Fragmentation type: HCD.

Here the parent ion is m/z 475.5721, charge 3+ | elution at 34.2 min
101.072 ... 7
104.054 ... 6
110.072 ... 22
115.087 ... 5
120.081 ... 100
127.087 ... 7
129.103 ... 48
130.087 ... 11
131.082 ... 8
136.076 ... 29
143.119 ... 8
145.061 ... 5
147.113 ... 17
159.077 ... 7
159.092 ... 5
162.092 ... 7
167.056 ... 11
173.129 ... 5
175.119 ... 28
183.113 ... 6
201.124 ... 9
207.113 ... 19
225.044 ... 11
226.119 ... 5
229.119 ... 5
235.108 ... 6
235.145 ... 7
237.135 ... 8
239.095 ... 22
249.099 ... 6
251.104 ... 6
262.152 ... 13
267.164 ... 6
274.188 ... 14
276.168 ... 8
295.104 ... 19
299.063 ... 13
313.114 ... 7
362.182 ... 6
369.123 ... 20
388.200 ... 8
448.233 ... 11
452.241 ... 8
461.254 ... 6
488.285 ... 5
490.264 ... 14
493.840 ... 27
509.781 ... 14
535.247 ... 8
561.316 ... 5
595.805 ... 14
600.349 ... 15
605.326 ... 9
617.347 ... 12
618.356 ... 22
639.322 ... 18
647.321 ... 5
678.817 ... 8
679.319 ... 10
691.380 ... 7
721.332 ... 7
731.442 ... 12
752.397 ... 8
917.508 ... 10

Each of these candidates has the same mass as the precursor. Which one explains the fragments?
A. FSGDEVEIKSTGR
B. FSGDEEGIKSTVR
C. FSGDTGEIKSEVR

C, i.e. FSGDTGEIKSEVR. Matches among the b and y ions: 5 for A, 6 for B and 10 for C.

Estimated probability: 99%
Fragment ions: 120.081 [Imm-F], 175.119 [y1], 207.113 [a2], 235.108 [b2], 274.188 [y2], 490.264 [y4], 509.781 [y9(2+)], 595.805 [y11(2+)], 600.349 [y5-H2O], 618.356 [y5], 639.322 [y12(2+)], 731.442 [y6], 917.508 [y8]